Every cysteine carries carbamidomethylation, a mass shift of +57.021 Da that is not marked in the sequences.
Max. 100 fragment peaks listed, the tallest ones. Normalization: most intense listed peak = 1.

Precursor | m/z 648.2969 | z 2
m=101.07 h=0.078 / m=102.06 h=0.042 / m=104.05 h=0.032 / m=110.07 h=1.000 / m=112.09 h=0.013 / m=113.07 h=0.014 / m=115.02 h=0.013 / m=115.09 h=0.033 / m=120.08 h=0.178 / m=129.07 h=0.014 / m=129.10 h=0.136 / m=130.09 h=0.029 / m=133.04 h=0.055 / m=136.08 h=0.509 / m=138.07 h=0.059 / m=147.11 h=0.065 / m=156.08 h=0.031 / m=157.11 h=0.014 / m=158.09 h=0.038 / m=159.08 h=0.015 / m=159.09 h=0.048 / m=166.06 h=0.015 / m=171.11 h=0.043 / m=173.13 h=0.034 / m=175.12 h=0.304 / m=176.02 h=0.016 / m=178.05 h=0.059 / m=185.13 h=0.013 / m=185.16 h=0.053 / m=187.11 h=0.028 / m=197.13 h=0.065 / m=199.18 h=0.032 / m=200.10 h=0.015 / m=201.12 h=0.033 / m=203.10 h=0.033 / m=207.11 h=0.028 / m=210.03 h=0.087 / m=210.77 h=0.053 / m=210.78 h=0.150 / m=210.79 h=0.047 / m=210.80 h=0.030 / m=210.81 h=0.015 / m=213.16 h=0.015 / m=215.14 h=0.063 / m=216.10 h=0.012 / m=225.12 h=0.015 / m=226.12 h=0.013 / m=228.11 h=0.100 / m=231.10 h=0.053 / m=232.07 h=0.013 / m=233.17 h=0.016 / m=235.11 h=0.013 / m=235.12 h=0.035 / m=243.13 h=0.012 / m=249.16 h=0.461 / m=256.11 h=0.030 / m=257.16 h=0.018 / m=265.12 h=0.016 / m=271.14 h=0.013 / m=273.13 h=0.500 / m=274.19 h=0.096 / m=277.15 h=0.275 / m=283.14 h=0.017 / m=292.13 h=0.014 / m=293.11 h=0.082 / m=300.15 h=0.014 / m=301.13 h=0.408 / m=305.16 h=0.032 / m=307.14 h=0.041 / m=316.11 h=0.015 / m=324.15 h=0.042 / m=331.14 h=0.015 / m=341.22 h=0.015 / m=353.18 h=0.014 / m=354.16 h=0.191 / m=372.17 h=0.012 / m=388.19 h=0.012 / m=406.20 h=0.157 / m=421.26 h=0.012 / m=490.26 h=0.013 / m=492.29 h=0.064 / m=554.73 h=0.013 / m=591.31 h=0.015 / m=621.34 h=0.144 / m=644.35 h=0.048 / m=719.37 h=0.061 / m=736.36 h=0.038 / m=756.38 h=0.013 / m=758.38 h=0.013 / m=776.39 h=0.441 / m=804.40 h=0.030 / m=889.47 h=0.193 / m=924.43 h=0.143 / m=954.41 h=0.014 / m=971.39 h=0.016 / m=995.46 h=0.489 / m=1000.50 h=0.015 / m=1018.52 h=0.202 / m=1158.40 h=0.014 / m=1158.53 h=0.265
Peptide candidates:
#1 HYAGMDEAVFR (confidence 99%)
Modifications: none
Mass error: +2.2 ppm
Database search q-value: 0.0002
Observed mass: 1294.579 Da
Explained peaks: 175.12 = y1 +R | 421.26 = y3 +VF | 492.29 = y4 +A | 621.34 = y5 +E | 736.36 = y6 +D | 924.43 = y8 +GM | 995.46 = y9 +A | 1158.53 = y10 +Y | 301.13 = b2 +HY | 372.17 = b3 +A | 157.11 = y1-18 | 158.09 = y1-17 | 305.16 = y2-17 | 354.16 = b3-18 | 273.13 = a2 | 101.07 = int(AG-28) | 129.07 = int(AG) | 171.11 = int(AV) | 207.11 = int(YA-28) | 235.11 = int(YA) | 292.13 = int(YAG) | 300.15 = int(EAV) | 316.11 = int(DEA) | 102.06 = imm. E | 104.05 = imm. M | 110.07 = imm. H | 112.09 = imm. R-17 | 120.08 = imm. F | 136.08 = imm. Y

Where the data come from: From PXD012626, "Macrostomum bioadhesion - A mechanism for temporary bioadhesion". The sample analysed here came from Macrostomum lignano. Sample conditions: strain: DV1; material: tail tissue; extract: deglycosylated. Cleaved with trypsin. Fragmentation by HCD; spectra measured on Q Exactive.